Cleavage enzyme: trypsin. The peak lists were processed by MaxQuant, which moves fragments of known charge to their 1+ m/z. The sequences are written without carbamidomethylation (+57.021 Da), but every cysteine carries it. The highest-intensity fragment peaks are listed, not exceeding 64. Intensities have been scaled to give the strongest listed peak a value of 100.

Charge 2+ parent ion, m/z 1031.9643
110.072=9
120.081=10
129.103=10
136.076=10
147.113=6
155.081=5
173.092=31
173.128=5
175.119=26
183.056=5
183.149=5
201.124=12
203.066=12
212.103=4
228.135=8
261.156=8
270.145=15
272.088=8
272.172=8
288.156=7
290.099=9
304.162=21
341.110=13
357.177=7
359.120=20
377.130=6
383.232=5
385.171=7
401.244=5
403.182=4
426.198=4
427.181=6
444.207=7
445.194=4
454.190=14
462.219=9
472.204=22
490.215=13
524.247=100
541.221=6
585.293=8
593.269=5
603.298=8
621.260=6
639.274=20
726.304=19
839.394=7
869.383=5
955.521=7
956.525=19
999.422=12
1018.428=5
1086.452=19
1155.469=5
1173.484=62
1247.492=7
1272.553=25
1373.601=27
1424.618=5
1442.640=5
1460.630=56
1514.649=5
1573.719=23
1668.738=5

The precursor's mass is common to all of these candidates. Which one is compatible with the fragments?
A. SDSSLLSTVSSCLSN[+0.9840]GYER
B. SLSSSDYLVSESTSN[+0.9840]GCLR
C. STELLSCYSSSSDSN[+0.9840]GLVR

Chosen: A (SDSSLLSTVSSCLSN[+0.9840]GYER). b and y ions matched: 18 for A, 4 for B and 2 for C.

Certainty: firm
Peaks accounted for:
136.076 → imm. Y
173.128 → int SL-CO
175.119 → y1
201.124 → int SL
203.066 → b2
270.145 → int SSL-H2O
272.088 → b3-H2O
288.156 → int SSL
290.099 → b3
304.162 → y2
359.120 → b4-H2O
377.130 → b4
403.182 → int DSSL
462.219 → a5
472.204 → b5-H2O
490.215 → b5
524.247 → y4
585.293 → b6-H2O
603.298 → b6
621.260 → y5-H2O
639.274 → y5
726.304 → y6
839.394 → y7
999.422 → y8
1086.452 → y9
1155.469 → y10-H2O
1173.484 → y10
1272.553 → y11
1373.601 → y12
1460.630 → y13
1573.719 → y14